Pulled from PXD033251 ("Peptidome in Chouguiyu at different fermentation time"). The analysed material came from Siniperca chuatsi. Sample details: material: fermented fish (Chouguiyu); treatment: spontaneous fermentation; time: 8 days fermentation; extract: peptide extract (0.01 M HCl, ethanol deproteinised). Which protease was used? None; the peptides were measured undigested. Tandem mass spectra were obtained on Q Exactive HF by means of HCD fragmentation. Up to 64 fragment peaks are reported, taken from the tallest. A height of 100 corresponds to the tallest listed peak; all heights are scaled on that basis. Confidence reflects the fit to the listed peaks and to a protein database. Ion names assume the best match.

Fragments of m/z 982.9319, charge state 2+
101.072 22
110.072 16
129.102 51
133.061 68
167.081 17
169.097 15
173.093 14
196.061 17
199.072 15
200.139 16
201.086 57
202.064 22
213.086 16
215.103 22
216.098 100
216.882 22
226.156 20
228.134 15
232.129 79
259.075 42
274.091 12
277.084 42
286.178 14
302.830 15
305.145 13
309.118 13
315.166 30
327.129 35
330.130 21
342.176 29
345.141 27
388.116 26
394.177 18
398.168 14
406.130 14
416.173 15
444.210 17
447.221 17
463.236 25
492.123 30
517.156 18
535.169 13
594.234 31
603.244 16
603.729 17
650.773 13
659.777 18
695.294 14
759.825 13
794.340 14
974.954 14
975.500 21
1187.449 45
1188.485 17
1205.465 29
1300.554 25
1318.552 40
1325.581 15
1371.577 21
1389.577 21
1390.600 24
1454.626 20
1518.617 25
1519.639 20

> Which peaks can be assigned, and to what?
133.06	y1+
232.13	y2+
447.22	y4+
277.08	b2+
406.13	b3+
535.17	b4+
1205.47	b10+
603.24	b10++
1318.55	b11+
659.78	b11++
1389.58	b12+
695.29	b12++
1518.62	b13+
759.83	b13++
215.10	y2-NH3+
342.18	y3-H2O+
213.09	b2-CH4SO+
259.08	b2-H2O+
388.12	b3-H2O+
517.16	b4-H2O+
1187.45	b10-H2O+
594.23	b10-H2O++
1300.55	b11-H2O+
650.77	b11-H2O++
1371.58	b12-H2O+
1454.63	b13-CH4SO+
794.34	b14-H2O++
173.09	EA-CO internal
200.14	QV-CO internal
201.09	EA internal
216.10	SQ internal
228.13	QV internal
315.17	SQV internal
327.13	ESQ-H2O internal
330.13	EEA internal
345.14	ESQ internal
416.17	AESQ internal
444.21	ESQV internal
101.07	immonium Q

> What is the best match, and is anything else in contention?
1. EM[+15.9949]EEAQERADIAESQVN | 99%

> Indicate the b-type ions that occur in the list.
b2, b3, b4, b10, b11, b12 and b13.

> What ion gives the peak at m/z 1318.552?
m/z 1318.552 is identified as b11+, representing the first 11 residues (EMEEAQERADI), charge 1+.

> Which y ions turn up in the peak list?
y1, y2 and y4.